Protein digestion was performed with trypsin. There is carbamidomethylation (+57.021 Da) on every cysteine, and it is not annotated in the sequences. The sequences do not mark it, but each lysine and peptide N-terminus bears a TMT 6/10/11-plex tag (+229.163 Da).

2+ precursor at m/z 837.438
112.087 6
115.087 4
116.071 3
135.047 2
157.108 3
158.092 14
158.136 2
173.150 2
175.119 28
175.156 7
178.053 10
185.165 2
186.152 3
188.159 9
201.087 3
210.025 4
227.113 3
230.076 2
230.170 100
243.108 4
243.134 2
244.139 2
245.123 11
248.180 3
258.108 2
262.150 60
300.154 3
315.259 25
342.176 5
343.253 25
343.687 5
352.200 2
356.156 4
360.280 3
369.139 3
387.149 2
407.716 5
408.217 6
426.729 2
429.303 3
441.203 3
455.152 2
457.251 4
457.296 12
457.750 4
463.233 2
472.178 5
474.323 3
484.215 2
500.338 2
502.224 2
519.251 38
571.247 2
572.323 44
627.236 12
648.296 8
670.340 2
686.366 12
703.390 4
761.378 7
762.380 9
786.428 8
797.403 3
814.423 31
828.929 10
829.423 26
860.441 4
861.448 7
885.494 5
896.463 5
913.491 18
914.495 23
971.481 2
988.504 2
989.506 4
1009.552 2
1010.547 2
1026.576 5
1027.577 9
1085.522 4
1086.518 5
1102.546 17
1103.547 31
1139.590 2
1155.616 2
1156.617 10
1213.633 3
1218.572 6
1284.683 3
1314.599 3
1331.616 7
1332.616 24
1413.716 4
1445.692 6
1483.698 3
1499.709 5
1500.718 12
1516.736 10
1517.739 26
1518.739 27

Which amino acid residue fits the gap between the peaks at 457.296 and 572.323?
Observed difference: 115.027. Matching residue: aspartate (D). Residue mass: 115.027.

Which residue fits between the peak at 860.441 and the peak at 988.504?
Between the peaks lies a gap of 128.063, matching glutamine (Q), for which the residue mass is 128.059.

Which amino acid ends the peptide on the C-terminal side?
Arginine, i.e. R.

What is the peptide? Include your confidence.
1. INDNQVIEGAESR | 99%

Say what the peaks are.
y1 175.12 | y2 262.15 | y5 519.25 | y6 648.30 | y7 761.38 | y8 860.44 | y9 988.50 | y10 1102.55 | y12 1331.62 | b1 343.25 | b2 457.30 | b3 572.32 | b4 686.37 | b5 814.42 | b6 913.49 | b7 1026.58 | b8 1155.62 | y1-H2O 157.11 | y1-NH3 158.09 | y2-H2O 244.14 | y2-NH3 245.12 | y5-NH3 502.22 | y9-NH3 971.48 | y10-NH3 1085.52 | y12-NH3 1314.60 | b5-NH3 797.40 | b6-NH3 896.46 | b7-NH3 1009.55 | a1 315.26 | a2 429.30 | a5 786.43 | a6 885.49 | parent-NH3++ 828.93 | internal-AE 201.09 | internal-ND 230.08 | internal-NQ 243.11 | internal-IE 243.13 | internal-EGA 258.11 | internal-IEG 300.15 | internal-NQV 342.18 | internal-EGAE 387.15 | internal-NDNQ 472.18 | immonium R-NH3 112.09 | intact tag 230.17 | b7-NH3 iso1 1010.55

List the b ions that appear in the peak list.
b1, b2, b3, b4, b5, b6, b7 and b8.